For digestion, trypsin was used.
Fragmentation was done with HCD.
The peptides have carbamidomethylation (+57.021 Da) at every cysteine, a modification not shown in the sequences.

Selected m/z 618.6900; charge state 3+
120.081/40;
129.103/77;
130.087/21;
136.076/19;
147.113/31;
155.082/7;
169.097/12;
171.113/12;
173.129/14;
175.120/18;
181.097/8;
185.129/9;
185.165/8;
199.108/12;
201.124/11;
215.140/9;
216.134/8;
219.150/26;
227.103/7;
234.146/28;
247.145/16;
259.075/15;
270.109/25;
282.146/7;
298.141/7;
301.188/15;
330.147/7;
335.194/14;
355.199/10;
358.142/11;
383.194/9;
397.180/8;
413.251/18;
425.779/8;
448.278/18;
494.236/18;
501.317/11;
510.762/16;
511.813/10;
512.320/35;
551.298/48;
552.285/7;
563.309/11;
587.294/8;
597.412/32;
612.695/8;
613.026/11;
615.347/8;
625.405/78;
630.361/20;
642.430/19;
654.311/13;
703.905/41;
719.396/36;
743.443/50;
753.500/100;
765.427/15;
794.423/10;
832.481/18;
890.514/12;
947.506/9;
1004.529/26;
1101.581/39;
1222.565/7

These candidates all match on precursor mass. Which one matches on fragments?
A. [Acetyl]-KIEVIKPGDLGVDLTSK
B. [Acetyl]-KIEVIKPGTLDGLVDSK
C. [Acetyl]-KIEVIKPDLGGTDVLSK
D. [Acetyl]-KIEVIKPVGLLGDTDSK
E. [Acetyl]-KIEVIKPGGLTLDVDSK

Answer: A
Matched b and y ions: 15 for A, 11 for B, 10 for C, 9 for D and 11 for E.

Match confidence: confident, 99%
Peak annotations:
- 147.113: y1+
- 234.146: y2+
- 335.194: y3+
- 448.278: y4+
- 563.309: y5+
- 719.396: y7+
- 832.481: y8+
- 947.506: y9+
- 1004.529: y10+
- 1101.581: y11+
- 551.298: y11++
- 615.347: y12++
- 171.113: b1+
- 425.779: b7++
- 703.905: b13++
- 129.103: y1-H2O+
- 130.087: y1-NH3+
- 216.134: y2-H2O+
- 612.695: p-H2O+++
- 270.109: internal PGD
- 383.194: internal PGDL
- 613.026: p-H2O+++ isotope